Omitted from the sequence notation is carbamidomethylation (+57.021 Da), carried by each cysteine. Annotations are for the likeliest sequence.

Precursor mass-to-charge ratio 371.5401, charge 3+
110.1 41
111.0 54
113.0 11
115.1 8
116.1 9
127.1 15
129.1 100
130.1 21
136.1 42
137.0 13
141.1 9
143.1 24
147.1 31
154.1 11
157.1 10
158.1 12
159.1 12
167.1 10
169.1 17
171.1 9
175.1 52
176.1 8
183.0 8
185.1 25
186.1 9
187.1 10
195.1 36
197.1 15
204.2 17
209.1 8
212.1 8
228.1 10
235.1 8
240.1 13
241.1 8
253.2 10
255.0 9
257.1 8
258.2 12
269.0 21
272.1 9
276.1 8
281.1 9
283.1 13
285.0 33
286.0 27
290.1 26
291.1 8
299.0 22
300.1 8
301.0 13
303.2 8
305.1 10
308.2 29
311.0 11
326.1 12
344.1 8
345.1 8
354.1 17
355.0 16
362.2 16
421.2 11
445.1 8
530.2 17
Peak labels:
- 110.1: imm H
- 129.1: y1-H2O
- 147.1: y1
- 167.1: a2
- 187.1: y2-NH3
- 195.1: b2
- 204.2: y2
- 305.1: y3
- 308.2: b3
- 362.2: y4
- 421.2: b4
- 445.1: y5-H2O
First choice: HGLITGATGTGK
Confidence: 99%
PTMs: none; Elemental formula: C47H81N15O16; Monoisotopic mass: 1111.5986 Da; Precursor error: -0.1 ppm; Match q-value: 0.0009; Protein: Uncharacterized protein YjgR (yjgR, P39342); Protein positions: 25-36; Precursor neutral mass: 1111.598 Da; Order not fixed by the main ion series: H1-G2, T5-T8

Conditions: Organism(s): Escherichia coli. Sample conditions: material: cells. Digestion: trypsin. Instrument: Orbitrap Fusion Lumos. The fragment scans are low resolution (about ±0.5 m/z).